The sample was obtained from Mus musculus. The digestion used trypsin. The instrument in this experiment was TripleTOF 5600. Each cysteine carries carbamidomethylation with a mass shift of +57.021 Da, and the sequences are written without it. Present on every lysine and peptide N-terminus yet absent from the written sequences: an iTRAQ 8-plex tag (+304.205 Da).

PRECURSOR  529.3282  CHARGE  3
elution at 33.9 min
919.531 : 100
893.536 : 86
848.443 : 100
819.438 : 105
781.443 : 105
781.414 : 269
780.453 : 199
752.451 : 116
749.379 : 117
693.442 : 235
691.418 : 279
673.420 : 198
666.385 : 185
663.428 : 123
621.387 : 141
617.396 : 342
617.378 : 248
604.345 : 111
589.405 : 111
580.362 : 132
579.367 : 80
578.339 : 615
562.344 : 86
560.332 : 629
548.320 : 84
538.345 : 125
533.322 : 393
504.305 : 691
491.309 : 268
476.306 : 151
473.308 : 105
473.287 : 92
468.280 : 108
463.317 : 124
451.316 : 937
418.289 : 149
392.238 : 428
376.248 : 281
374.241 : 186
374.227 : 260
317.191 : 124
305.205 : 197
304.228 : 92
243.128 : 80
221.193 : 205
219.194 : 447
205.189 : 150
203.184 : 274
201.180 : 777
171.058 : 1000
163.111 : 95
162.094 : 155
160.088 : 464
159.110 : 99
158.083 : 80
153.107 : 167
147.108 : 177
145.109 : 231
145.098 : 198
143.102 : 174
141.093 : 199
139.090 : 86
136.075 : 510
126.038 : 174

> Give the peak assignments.
y1 +K: 451.316
y2 +E: 580.362
y3 +L: 693.442
b1 +A: 376.248
b2 +Q: 504.305
b3 +L: 617.396
b4 +Y: 780.453
b5 +L: 893.536
y2-H2O: 562.344
y6-NH3 2+: 533.322
a2: 476.306
Imm-Y: 136.075

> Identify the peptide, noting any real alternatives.
1. AQLYLLEK	99%

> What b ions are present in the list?
b1, b2, b3, b4 and b5.

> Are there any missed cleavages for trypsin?
No, none.

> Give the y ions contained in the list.
y1, y2 and y3.

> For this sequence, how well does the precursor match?
The error is -4.6 ppm, given a calculated m/z of 529.3306.